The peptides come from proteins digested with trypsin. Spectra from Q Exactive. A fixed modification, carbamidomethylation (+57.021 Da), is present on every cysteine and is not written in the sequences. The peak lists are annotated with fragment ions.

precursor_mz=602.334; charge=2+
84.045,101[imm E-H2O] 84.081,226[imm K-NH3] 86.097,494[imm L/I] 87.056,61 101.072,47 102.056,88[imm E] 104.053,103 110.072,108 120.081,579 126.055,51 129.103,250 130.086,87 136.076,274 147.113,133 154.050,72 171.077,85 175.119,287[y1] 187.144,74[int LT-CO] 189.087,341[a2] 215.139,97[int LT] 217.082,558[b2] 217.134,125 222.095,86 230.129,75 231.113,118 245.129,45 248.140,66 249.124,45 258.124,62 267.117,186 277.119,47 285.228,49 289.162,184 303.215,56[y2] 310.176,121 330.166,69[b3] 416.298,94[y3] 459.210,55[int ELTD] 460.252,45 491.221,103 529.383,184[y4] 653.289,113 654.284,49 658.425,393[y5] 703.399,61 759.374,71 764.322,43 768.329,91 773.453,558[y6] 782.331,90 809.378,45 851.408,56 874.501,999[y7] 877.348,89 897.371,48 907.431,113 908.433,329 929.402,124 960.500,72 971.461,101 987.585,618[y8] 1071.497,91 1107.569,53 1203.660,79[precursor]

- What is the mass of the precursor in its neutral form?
  Using (m/z − 1.00728) × 2, the mass is 1202.653 Da.

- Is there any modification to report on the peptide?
  No, none to report.

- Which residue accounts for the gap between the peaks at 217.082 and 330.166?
  Delta = 113.084; match: leucine or isoleucine (L/I) (residue mass 113.084).

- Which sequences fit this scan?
  SELTDEIIKR
Probability: 99%
Competing matches: none
Probably co-isolated: KLVEECFENYSDNR/3 at m/z 601.61, with y2 289.16, y4 491.22, y5 654.28, b6 759.37, y6 768.33, y7 897.37